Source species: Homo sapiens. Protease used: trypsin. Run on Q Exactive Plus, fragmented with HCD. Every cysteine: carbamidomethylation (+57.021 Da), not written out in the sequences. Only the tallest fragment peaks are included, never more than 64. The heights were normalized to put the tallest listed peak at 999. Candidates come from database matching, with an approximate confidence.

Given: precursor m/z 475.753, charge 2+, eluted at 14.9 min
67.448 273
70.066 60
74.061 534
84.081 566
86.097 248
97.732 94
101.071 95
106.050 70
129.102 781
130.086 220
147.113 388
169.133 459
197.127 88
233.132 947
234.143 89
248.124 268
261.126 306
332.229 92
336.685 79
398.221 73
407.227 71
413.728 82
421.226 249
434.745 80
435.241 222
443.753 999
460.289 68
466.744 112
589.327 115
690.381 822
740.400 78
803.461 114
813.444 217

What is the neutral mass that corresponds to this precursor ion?
The m/z less the proton mass (1.00728), all multiplied by 2, is 949.491 Da.

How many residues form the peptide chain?
Peptide length = 8 residues.

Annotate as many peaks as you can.
  147.113 y1 +K
  332.229 y3 +GK
  460.289 y4 +Q
  589.327 y5 +E
  690.381 y6 +T
  803.461 y7 +L
  261.126 b2 +M(ox)L
  129.102 y1-H2O
  130.086 y1-NH3
  336.685 y6-H2O 2+
  197.127 b2-CH4SO
  233.132 a2
  443.753 p-CH4SO 2+
  466.744 p-H2O 2+
  74.061 imm(T)
  84.081 imm(K-NH3)
  86.097 imm(L/I)
  101.071 imm(Q)

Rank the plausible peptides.
M(ox)LTEQGKK
Conf.: almost certain, 99%

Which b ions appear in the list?
b2.

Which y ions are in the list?
y1, y3, y4, y5, y6 and y7.